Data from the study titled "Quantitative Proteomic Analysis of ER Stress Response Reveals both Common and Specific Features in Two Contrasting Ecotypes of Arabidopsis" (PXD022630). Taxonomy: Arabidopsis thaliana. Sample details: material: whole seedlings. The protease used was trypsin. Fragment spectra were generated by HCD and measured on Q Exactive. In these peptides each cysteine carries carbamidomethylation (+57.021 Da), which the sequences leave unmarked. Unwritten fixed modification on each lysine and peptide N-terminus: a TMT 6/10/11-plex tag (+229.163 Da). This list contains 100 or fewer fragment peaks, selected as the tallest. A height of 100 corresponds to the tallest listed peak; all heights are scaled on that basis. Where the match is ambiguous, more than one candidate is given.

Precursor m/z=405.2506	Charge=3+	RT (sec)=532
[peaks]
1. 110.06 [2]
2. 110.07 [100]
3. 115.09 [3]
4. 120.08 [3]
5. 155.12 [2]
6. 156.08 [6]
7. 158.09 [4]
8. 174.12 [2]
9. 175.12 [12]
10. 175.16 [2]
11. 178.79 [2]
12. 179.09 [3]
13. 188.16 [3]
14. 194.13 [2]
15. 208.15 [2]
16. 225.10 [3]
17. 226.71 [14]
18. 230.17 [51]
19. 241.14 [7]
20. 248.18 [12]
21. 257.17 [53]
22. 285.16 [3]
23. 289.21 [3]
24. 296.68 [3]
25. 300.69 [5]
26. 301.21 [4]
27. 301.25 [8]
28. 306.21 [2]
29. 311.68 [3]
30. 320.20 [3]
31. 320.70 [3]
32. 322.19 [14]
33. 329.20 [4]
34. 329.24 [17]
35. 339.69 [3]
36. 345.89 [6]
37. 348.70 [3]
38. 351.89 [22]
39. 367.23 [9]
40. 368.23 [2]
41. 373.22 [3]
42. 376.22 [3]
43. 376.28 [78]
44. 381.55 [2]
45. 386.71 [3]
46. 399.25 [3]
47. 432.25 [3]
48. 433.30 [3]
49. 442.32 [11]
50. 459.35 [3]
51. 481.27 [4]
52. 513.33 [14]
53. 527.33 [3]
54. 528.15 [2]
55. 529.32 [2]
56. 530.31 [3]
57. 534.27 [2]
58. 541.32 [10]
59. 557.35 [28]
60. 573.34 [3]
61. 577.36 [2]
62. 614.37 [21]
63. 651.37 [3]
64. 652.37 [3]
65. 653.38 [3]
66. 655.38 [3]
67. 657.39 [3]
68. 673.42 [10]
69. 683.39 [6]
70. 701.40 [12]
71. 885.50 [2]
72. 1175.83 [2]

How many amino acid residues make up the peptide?
Length: 7 residues.

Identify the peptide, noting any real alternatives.
1. VLDGSHK: 99%

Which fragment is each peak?
376.28 y1 | 513.33 y2 | 257.17 y2^2+ | 300.69 y3^2+ | 657.39 y4 | 329.20 y4^2+ | 386.71 y5^2+ | 885.50 y6 | 329.24 b1 | 442.32 b2 | 557.35 b3 | 614.37 b4 | 701.40 b5 | 320.20 y4-H2O^2+ | 683.39 b5-H2O | 301.25 a1 | 673.42 a5 | 399.25 p-H2O^3+ | 225.10 internal-SH | 110.07 H immonium | 230.17 cleaved tag

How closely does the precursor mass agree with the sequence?
The computed m/z is 405.2483; the error is therefore +5.6 ppm.

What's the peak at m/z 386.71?
Ion y5^2+ is the peak at m/z 386.71: the last 5 residues (DGSHK), charge 2+.

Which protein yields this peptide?
Ubiquitin-activating enzyme E1 2 (UBA2, P92974), residues 940 to 946 (shared; other genes: 1).